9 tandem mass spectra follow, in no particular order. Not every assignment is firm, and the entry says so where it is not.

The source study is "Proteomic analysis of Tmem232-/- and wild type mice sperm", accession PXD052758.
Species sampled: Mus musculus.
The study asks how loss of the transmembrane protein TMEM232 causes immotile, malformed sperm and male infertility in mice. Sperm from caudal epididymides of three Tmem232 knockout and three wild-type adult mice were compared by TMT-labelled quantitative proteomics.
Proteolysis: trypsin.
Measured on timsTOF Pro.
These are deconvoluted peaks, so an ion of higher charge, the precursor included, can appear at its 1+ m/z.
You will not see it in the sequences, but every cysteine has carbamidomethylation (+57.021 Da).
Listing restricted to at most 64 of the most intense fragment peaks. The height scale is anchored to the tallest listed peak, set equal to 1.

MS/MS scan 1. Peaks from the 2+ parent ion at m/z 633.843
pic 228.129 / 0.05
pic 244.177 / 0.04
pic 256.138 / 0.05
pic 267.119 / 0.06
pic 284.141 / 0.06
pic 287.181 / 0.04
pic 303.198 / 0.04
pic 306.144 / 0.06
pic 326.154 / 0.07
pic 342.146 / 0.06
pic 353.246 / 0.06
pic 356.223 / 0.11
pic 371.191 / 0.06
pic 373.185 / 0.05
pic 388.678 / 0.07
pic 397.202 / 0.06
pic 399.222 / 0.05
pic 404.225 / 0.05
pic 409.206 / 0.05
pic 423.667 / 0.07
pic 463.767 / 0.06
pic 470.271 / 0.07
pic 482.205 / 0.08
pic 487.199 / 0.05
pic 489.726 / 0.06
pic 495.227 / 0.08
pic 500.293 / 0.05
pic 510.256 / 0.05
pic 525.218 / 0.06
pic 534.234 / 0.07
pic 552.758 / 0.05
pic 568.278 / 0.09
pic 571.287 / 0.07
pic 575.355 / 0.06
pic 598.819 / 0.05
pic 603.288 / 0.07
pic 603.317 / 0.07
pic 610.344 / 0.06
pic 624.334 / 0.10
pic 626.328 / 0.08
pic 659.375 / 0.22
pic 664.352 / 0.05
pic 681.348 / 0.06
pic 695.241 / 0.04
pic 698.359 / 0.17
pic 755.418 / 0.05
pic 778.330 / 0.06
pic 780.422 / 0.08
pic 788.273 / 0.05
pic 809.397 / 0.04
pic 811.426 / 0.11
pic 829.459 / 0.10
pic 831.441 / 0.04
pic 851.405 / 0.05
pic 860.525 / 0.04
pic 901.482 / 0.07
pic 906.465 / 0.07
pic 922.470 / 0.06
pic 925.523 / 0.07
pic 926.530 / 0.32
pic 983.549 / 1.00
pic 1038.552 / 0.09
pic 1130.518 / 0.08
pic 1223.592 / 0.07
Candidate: [+26.0157]-AWGPGLEGGIVGK
Match confidence: fair
Alternatives: none found
Annotated peaks: y3 (303.20); y7 (659.38); y10 (926.53); y10²⁺ (463.77); y11 (983.55); b2 (284.14); b5 (495.23); b9 (851.41); y8-NH3 (755.42)

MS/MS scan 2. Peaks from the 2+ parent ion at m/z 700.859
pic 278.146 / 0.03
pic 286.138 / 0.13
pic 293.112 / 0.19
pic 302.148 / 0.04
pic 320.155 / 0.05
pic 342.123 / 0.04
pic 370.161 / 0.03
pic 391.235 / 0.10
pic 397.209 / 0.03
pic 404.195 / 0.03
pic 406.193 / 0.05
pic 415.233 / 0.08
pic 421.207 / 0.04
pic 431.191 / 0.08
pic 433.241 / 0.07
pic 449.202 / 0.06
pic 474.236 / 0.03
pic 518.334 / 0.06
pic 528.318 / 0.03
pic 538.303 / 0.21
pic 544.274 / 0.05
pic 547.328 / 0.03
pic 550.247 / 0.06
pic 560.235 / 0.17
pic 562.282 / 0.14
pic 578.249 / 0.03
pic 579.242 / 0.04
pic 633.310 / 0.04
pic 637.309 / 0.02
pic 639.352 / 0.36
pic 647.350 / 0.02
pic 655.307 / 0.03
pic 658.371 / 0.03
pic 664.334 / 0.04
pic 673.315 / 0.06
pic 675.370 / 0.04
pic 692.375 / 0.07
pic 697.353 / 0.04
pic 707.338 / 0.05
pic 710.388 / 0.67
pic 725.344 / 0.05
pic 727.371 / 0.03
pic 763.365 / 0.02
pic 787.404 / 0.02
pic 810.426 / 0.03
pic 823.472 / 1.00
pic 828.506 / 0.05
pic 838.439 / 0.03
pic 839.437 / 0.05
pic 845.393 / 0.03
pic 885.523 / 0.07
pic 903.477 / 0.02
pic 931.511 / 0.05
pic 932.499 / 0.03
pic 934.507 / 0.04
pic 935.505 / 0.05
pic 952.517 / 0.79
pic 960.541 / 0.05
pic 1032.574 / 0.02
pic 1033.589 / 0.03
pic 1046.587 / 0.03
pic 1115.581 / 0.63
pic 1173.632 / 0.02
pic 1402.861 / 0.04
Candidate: EGVYELATFLMK
Match confidence: firm
Alternatives: none found
Annotated peaks: y3 (391.24); y4 (538.30); y5 (639.35); y6 (710.39); y7 (823.47); y8 (952.52); y9 (1115.58); b3 (286.14); b4 (449.20); b5 (578.25); y6-H2O (692.38); y8-H2O (934.51); b4-H2O (431.19); b5-H2O (560.24); b6-H2O (673.32); b8-H2O (845.39); a4 (421.21); a5 (550.25); int YE (293.11); int YEL (406.19); int LATF (433.24); y8-H2O iso1 (935.51)

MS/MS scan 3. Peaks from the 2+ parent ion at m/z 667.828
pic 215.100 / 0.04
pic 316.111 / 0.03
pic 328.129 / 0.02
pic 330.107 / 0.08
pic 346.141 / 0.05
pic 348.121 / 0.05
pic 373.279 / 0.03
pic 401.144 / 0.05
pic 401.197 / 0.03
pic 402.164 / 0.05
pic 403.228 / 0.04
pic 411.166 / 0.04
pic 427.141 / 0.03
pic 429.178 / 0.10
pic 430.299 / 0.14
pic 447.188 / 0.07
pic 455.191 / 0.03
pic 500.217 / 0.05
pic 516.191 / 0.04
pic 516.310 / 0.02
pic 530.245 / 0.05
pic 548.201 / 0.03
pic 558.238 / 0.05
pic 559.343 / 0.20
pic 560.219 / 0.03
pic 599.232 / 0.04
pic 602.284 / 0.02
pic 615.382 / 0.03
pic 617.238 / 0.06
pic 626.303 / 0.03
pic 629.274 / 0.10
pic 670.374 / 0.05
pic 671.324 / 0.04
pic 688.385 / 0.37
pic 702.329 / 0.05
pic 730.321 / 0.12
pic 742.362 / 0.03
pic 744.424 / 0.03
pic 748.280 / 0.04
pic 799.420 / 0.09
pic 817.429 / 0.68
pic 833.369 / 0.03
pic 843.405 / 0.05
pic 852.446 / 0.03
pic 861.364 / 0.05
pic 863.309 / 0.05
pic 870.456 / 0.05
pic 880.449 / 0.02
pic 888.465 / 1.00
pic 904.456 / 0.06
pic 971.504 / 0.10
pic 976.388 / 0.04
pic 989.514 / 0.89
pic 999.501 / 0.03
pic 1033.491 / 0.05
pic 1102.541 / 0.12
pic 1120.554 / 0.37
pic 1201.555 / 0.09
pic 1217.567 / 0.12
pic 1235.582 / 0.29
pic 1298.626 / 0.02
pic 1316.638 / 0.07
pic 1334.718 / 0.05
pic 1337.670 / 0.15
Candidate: VN[+0.9840]MTAEEEGLLK
Match confidence: firm
Alternatives: none found
Annotated peaks: y3 (373.28); y4 (430.30); y5 (559.34); y6 (688.39); y7 (817.43); y8 (888.47); y9 (989.51); y10 (1120.55); y11 (1235.58); b2 (215.10); b3 (346.14); b4 (447.19); y6-H2O (670.37); y7-H2O (799.42); y8-H2O (870.46); y9-H2O (971.50); y10-H2O (1102.54); y11-H2O (1217.57); b3-H2O (328.13); b4-H2O (429.18); b5-H2O (500.22); int EEG (316.11); int N[+0.9840]MT (348.12)

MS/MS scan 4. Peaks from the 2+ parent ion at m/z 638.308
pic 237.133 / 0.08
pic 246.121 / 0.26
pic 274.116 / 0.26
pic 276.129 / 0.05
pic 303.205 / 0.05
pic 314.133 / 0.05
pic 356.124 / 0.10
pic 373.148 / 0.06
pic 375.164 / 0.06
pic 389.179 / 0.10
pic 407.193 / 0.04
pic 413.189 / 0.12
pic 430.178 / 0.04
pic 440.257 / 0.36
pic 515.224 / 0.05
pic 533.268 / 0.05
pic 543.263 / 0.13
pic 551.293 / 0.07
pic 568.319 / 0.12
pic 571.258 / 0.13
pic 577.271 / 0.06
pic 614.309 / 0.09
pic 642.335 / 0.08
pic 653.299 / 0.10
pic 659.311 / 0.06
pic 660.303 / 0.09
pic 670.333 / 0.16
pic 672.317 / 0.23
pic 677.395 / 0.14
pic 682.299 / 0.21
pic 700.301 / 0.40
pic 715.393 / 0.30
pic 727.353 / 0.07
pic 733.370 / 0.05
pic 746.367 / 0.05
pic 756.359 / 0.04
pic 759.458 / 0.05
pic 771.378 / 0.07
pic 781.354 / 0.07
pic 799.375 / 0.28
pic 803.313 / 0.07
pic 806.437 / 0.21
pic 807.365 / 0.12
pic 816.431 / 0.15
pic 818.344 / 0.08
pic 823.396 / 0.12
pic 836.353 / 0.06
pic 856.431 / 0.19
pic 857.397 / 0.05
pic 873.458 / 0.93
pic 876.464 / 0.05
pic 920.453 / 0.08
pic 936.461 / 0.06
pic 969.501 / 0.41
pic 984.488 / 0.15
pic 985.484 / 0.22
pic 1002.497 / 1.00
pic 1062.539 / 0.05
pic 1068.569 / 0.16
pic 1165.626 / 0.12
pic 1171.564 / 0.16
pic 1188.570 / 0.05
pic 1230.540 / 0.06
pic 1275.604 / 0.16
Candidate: SWEGTFQHVGK
Match confidence: firm
Alternatives: none found
Annotated peaks: y3 (303.21); y4 (440.26); y5 (568.32); y6 (715.39); y7 (816.43); y8 (873.46); y9 (1002.50); y10 (1188.57); b2 (274.12); b7 (836.35); y5-NH3 (551.29); y8-NH3 (856.43); y9-H2O (984.49); y9-NH3 (985.48); y10-NH3 (1171.56); b7-H2O (818.34); a2 (246.12); a3 (375.16); parent (1275.60); int HV (237.13); int WEG (373.15); int FQH (413.19)

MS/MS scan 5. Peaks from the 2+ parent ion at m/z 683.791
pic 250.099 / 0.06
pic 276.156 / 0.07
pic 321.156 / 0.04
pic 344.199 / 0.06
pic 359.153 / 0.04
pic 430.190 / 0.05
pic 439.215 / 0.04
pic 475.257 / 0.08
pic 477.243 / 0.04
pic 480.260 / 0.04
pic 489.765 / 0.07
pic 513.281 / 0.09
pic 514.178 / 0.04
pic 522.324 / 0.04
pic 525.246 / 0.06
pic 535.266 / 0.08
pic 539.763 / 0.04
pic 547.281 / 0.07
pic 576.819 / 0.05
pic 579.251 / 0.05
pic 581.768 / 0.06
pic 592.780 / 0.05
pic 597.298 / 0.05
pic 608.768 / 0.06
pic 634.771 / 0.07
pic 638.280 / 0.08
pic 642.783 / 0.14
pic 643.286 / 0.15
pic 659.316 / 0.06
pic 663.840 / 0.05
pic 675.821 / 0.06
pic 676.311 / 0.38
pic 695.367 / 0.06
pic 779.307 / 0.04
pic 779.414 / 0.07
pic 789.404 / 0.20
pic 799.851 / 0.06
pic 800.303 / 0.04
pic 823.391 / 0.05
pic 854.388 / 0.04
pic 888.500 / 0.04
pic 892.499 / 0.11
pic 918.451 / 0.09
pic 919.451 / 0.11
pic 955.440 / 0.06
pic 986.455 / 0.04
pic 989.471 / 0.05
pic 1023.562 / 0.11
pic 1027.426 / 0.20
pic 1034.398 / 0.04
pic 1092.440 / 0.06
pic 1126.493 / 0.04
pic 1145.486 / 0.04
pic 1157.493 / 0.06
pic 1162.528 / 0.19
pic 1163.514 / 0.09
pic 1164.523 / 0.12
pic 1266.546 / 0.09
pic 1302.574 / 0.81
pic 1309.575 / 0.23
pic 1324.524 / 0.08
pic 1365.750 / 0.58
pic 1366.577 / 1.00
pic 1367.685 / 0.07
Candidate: GM[+15.9949]DEELERDEK
Match confidence: fair
Alternatives: none found
Annotated peaks: y2 (276.16); y4 (547.28); y6 (789.40); y7 (918.45); y9 (1162.53); y9²⁺ (581.77); y10 (1309.58); y9-NH3 (1145.49); b5-CH4SO (514.18); parent (1366.58)

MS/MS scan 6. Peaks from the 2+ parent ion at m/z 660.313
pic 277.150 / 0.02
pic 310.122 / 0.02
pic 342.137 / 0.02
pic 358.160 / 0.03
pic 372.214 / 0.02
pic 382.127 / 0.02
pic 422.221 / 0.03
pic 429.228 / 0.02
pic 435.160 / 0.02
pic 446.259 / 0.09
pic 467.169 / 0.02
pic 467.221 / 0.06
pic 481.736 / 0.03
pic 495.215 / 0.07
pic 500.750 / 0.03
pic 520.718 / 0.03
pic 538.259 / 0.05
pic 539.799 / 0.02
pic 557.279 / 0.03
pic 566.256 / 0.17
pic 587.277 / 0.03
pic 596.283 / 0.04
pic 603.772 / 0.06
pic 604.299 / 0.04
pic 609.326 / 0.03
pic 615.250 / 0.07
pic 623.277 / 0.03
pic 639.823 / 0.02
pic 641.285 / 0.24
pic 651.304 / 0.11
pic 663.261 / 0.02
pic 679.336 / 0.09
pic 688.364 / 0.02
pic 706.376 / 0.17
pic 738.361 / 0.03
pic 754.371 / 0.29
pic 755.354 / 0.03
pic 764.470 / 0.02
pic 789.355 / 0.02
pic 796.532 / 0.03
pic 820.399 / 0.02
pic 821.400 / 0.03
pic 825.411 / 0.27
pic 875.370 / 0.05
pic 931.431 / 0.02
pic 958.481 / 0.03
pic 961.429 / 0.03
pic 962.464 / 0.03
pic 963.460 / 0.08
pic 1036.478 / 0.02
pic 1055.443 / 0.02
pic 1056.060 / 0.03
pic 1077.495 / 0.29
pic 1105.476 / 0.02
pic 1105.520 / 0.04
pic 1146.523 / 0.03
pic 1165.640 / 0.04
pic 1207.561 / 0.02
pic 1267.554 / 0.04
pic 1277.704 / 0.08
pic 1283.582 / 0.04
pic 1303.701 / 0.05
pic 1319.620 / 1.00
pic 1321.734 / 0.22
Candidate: IEDHAISYTN[+0.9840]R
Match confidence: good
Alternatives: none found
Annotated peaks: y5 (641.29); y6 (754.37); y7 (825.41); y8 (962.46); y8²⁺ (481.74); y9 (1077.50); y10²⁺ (603.77); b3 (358.16); b4 (495.22); b5 (566.26); b6 (679.34); y5-H2O (623.28); a4 (467.22); a5 (538.26); parent-H2O²⁺ (651.30); parent (1319.62)

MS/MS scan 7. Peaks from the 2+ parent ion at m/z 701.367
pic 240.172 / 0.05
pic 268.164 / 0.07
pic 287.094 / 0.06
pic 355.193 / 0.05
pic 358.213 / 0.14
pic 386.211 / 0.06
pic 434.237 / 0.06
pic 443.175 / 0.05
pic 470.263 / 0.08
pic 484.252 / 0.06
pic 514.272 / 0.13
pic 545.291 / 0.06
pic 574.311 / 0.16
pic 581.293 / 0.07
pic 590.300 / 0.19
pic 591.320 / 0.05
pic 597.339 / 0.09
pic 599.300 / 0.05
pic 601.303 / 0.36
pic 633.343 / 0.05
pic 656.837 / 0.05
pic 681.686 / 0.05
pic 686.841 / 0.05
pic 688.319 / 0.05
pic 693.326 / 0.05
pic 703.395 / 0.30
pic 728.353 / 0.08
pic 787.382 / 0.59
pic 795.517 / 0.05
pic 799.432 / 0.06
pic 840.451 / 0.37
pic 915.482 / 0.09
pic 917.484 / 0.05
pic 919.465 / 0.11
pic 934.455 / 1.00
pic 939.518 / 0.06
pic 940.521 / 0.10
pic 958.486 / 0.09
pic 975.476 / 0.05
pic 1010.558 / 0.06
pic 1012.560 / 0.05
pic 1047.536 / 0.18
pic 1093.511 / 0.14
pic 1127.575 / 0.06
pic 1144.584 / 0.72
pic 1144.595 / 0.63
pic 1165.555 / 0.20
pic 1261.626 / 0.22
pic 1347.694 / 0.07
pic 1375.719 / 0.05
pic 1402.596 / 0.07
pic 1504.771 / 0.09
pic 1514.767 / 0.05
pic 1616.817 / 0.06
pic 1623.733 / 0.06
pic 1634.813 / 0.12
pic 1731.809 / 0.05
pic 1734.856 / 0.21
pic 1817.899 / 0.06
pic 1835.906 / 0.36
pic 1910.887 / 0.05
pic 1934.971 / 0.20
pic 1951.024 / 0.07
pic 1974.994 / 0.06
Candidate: GSIPIFWSQRPN
Match confidence: firm
Alternatives: none found
Annotated peaks: y3 (386.21); y4 (514.27); y5 (601.30); y6 (787.38); y7 (934.46); y8 (1047.54); y9 (1144.60); b4 (355.19); y9-NH3 (1127.58); b6-H2O (597.34); int PIF (358.21)

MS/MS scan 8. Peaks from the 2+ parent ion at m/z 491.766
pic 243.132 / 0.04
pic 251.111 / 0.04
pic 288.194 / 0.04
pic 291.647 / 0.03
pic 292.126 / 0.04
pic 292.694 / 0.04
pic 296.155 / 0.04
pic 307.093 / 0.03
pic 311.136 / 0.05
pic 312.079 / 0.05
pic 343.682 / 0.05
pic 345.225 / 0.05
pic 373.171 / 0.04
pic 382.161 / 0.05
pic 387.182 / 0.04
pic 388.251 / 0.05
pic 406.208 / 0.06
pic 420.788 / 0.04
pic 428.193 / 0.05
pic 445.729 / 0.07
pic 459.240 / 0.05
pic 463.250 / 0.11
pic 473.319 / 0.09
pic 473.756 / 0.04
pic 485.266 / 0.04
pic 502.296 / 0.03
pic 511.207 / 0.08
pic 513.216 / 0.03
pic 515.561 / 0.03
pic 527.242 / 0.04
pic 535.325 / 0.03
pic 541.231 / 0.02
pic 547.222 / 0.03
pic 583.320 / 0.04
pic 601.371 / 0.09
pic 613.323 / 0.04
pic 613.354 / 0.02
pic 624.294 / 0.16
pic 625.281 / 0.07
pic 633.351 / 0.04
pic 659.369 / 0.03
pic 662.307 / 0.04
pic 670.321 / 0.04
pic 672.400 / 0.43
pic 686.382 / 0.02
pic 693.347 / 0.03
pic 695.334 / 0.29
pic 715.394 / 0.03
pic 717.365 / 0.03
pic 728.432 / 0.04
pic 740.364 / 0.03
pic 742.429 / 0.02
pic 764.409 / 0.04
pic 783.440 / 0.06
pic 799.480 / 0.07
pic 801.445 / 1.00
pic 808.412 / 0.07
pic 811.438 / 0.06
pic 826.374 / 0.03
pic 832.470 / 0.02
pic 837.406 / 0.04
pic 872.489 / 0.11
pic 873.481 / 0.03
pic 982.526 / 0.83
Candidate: no reliable match

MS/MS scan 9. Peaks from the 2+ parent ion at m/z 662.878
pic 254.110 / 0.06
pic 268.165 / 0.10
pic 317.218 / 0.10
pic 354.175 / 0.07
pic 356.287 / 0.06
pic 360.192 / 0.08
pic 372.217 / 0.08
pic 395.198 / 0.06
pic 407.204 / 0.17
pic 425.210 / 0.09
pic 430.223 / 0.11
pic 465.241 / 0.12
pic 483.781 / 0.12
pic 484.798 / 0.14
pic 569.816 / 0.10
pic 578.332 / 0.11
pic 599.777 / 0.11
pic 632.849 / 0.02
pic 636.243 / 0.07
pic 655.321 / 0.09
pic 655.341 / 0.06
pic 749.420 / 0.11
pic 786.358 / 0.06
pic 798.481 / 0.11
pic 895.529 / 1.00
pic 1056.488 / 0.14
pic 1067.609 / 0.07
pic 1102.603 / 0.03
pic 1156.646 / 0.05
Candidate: AVSTAPQQKPIGK
Match confidence: firm
Alternatives: none found
Annotated peaks: y3 (317.22); y7 (798.48); y8 (895.53); y9²⁺ (483.78); y10 (1067.61); b5 (430.22); b7 (655.34); int PIG (268.17); int PQQ (354.18); int APQQ (425.21)